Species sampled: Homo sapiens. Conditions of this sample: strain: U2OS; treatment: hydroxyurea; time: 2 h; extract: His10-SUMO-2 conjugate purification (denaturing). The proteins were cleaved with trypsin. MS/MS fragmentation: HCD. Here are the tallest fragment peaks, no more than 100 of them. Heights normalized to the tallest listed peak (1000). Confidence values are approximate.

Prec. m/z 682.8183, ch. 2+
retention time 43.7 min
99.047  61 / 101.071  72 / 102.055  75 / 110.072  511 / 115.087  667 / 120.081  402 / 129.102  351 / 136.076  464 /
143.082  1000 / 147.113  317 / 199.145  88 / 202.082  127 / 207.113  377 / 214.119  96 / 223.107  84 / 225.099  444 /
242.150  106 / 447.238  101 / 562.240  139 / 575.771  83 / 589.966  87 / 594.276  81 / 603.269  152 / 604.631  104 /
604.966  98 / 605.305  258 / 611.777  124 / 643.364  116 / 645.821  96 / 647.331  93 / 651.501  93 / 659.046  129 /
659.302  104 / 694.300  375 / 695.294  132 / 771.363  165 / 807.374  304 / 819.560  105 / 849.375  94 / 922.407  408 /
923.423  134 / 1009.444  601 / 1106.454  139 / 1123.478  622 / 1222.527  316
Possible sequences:
1) (+43.01)-VVNSDISC(+57.02)HYK [99%]
PTMs: carbamylation on the N-terminus and carbamidomethylation on C8
Elemental formula: C57H89N17O20S
Explained intensity: 63%
Backbone bonds with an ion: 8 of 10
Protein match: Peptidyl-glycine alpha-amidating monooxygenase (PAM, P19021)
Order taken from the database: S7-C8, H9-Y10
Fragment matches: 143.08 [b1+]; 115.09 [a1+]; 1123.48 [y9+]; 1009.44 [y8+]; 110.07 [Imm-H]; 136.08 [Imm-Y]; 922.41 [y7+]; 694.30 [y5+]; 129.10 [y1-H2O+]; 147.11 [y1+]; 807.37 [y6+]; 603.27 [y10-NH3++]; 562.24 [y9++]; 1106.45 [y9-NH3+]; 202.08 [internal NS]; 611.78 [y10++]; 242.15 [b2+]; 447.24 [y3+]; 214.12 [internal VN]